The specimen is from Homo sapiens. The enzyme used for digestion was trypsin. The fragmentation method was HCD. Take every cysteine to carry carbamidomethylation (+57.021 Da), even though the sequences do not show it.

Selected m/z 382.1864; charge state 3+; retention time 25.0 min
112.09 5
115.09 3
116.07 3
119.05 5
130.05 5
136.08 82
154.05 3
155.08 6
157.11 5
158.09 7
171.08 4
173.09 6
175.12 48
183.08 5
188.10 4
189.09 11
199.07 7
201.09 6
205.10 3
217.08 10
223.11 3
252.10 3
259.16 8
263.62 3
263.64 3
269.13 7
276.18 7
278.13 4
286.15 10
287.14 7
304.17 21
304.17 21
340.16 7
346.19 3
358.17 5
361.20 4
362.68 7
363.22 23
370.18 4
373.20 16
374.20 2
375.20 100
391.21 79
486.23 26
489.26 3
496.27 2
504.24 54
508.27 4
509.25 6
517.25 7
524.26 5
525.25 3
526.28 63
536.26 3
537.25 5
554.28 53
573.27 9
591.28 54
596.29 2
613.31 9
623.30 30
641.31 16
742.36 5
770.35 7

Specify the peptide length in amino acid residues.
The peptide is 9 residues long.

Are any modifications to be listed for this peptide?
Nope.

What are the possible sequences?
RFSYSEAER (confidence 99%)

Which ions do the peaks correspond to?
imm(R-NH3) 112.09 | imm(Y) 136.08 | y1-H2O 157.11 | y1-NH3 158.09 | internal EA-CO 173.09 | y1 175.12 | internal EA-H2O 183.08 | y3++ 188.10 | internal SE-CO 189.09 | internal SE-H2O 199.07 | internal EA 201.09 | internal SE 217.08 | b4-NH3++ 269.13 | a2 276.18 | y2-H2O 286.15 | y2-NH3 287.14 | y3-NH3 358.17 | a3 363.22 | b3-H2O 373.20 | y3 375.20 | b3 391.21 | y4-H2O 486.23 | y4 504.24 | a4 526.28 | b4-H2O 536.26 | b4-NH3 537.25 | b4 554.28 | y5-H2O 573.27 | y5 591.28 | a5 613.31 | b5-H2O 623.30 | b5 641.31 | a6 742.36 | b6 770.35

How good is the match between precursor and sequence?
theoretical_mz=382.1842; error=+5.7 ppm.

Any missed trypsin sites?
1, located after R1.

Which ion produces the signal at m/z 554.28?
The signal at m/z 554.28 is annotated b4: the first 4 residues (RFSY), charge 1+.